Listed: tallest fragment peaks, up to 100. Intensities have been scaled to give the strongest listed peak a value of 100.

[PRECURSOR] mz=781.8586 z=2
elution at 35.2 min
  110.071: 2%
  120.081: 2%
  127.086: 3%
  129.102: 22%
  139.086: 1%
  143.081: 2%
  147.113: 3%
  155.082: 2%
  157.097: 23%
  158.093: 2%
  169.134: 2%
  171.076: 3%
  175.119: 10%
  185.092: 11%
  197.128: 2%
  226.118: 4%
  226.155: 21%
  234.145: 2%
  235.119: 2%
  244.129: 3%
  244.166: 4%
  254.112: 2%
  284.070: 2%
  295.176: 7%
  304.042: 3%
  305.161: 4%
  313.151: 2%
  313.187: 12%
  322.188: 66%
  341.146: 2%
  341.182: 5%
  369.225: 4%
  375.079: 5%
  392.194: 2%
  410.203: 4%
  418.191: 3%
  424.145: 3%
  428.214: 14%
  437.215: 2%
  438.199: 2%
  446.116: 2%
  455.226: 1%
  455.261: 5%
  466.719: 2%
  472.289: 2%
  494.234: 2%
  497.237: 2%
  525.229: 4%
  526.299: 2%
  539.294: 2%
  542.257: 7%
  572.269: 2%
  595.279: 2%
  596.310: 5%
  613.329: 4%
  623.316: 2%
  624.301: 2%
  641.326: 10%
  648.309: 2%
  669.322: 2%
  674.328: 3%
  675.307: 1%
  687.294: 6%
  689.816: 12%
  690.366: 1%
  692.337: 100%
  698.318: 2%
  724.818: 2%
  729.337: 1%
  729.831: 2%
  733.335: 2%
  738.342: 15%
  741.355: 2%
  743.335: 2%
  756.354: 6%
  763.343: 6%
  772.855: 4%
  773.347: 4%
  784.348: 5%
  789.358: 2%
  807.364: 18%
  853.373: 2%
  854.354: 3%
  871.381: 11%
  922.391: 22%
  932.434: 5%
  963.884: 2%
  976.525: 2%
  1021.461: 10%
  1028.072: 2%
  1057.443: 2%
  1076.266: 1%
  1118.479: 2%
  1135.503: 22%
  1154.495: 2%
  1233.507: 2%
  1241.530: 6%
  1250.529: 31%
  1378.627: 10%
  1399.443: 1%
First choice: SPKDNVDDPTGN[+0.9840]FR (confidence 0.99)
Mods: deamidation on N12
Chemical formula: C65H99N19O26
Error: +1.1 ppm
Share of listed intensity explained: 77%
Bond coverage: 13 of 13
Protein match: Vesicular integral-membrane protein VIP36 (LMAN2, Q12907)
Residues: 301-314
Precursor neutral mass: 1561.703 Da
Residues whose order the peaks leave open: none
Identified fragments: 175.119: y1; 322.188: y2; 437.215: y3; 494.234: y4; 595.279: y5; 692.337: y6; 807.364: y7; 922.391: y8; 1021.461: y9; 1135.503: y10; 1250.529: y11; 1378.627: y12; 689.816: y12++; 738.342: y13++; 185.092: b2; 313.187: b3; 428.214: b4; 542.257: b5; 641.326: b6; 756.354: b7; 871.381: b8; 1241.530: b12; 158.093: y1-NH3; 305.161: y2-NH3; 674.328: y6-H2O; 675.307: y6-NH3; 789.358: y7-H2O; 1118.479: y10-NH3; 1233.507: y11-NH3; 729.337: y13-H2O++; 729.831: y13-NH3++; 295.176: b3-H2O; 410.203: b4-H2O; 525.229: b5-NH3; 623.316: b6-H2O; 624.301: b6-NH3; 853.373: b8-H2O; 854.354: b8-NH3; 157.097: a2; 613.329: a6; 772.855: precursor-H2O++; 773.347: precursor-NH3++; 226.155: PK internal; 244.129: KD internal; 341.182: PKD internal; 455.226: PKDN internal; 669.322: PKDNVD internal; 120.081: imm F

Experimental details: The specimen is from Homo sapiens. Conditions of this sample: clinical group: histologically normal; time: adult; material: pancreas; extract: basic reversed-phase peptide fractionation; method: basic reversed-phase fractionation, LTQ Orbitrap Elite; fraction: 15. Protease for the digest: trypsin. The data were collected using HCD fragmentation.